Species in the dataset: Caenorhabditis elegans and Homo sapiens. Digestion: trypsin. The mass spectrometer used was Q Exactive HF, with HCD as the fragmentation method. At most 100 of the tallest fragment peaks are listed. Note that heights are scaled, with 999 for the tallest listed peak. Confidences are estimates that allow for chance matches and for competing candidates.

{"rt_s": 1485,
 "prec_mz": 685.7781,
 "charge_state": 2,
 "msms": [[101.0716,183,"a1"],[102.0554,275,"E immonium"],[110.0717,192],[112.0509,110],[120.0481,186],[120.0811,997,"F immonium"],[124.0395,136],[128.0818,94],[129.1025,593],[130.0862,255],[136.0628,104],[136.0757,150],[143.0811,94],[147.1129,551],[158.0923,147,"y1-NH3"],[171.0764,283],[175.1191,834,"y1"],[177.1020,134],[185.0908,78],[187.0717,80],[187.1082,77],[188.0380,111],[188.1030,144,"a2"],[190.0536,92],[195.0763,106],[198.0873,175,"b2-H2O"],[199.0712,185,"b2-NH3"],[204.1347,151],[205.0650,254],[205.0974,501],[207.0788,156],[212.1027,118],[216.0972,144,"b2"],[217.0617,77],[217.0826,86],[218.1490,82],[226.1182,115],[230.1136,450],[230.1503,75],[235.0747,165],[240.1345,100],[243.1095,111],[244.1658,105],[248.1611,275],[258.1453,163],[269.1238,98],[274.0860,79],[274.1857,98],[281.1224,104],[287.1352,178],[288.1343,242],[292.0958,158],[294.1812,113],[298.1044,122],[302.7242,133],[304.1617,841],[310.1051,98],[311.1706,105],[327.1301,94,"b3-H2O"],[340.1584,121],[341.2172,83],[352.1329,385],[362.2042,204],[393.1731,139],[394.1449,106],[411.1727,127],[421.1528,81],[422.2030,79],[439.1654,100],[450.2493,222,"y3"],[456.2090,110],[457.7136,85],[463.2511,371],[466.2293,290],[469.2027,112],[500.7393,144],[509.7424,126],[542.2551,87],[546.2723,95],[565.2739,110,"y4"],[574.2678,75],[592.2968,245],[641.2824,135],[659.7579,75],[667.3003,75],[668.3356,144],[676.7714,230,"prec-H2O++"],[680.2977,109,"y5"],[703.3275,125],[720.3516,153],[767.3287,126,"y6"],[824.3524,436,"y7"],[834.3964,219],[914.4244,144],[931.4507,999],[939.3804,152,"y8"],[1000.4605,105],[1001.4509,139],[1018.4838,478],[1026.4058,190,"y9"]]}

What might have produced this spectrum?
QSESDGSDDFQR
Match probability: 99%